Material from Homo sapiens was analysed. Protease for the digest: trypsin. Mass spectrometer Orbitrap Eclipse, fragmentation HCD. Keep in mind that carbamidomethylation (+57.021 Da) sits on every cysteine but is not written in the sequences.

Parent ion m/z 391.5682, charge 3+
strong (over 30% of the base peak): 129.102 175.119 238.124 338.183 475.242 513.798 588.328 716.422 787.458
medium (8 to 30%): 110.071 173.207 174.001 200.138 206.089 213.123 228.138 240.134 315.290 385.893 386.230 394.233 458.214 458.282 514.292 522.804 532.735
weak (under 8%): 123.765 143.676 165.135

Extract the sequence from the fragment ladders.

The precursor's neutral mass is 1171.683 Da, given m/z 391.5682 and charge 3+.

In the y series, reading runs from the C-terminus and begins at water plus a proton (19.018):
y1 175.119: +156.101 = R
y2 338.183: +163.064 = Y
y3 475.242: +137.059 = H
y4 588.328: +113.086 = L/I
y5 716.422: +128.094 = K
y6 787.458: +71.036 = A
Last y ion to MH+: 385.23 = a gap (residues unknown)

From these steps alone: <gap 385.23>AKLHYR. Mass does not tell L from I, so L stands for either.

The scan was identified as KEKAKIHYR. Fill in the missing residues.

385.23: KEK, 385.233 by calculation
Peptide mass: 1171.683 Da (calculated).

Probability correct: 99%
Explained peaks:
- 110.071: imm(H)
- 175.119: y(1)
- 200.138: int KA
- 238.124: y(3) 2+
- 240.134: b(2)-H2O
- 338.183: y(2)
- 385.893: parent-NH3 3+
- 394.233: y(6) 2+
- 458.214: y(3)-NH3
- 458.282: y(7) 2+
- 475.242: y(3)
- 513.798: y(8)-H2O 2+
- 514.292: y(8)-NH3 2+
- 522.804: y(8) 2+
- 588.328: y(4)
- 716.422: y(5)
- 787.458: y(6)